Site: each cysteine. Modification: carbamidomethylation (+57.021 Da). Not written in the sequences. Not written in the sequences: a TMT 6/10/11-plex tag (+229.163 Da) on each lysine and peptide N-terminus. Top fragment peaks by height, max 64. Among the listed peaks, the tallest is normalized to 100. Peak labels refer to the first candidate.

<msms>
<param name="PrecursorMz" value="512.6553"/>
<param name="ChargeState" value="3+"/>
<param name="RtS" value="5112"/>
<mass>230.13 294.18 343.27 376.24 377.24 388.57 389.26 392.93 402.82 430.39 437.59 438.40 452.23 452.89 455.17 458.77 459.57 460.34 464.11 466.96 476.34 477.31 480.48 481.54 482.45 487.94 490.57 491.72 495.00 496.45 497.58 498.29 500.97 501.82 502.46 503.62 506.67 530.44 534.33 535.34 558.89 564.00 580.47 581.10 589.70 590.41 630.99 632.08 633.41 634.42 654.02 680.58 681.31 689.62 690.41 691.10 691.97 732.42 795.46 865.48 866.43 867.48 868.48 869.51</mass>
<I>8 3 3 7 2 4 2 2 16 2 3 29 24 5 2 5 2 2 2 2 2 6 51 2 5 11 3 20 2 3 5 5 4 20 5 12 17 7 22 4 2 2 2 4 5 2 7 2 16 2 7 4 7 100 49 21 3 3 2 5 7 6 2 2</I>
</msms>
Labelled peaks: y1 +K 376.24, y2 +T 477.31, y3 +G 534.33, y4 +V 633.41, y5 +V 732.42, b3^2 +KGC 402.82, b4^2 +V 452.23, b5^2 +V 501.82, b6^2 +G 530.44, precursor-H2O^3 506.67, y1 iso1 377.24, y3 iso1 535.34, y4 iso1 634.42
ID: KGCVVGTK
Estimated confidence: 99%
PTMs: only the fixed ones | Chemical formula: C59[13C]12H125N14[15N]3O17S | Monoisotopic mass: 1534.9474 Da | Mass error: -2.1 ppm | Backbone bonds with an ion: 5 of 7 | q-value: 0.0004 | Protein match: Large ribosomal subunit protein uL3 (Rpl3, P21531) | Position in protein: 334-341 | Protein's organism: Rattus norvegicus | Measured neutral mass: 1534.944 Da

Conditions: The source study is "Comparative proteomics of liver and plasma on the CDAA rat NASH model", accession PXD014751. The sample is from Rattus norvegicus. Conditions of this sample: strain: Han Wistar (RjHan:WI); time: 12 weeks on diet; diet: CDAA and CSAA animals mixed in one TMT plex. The sample was digested using trypsin. Instrument = Orbitrap Fusion Lumos; fragmentation = CID. Fragments were measured at unit resolution, so match them within 0.5 m/z.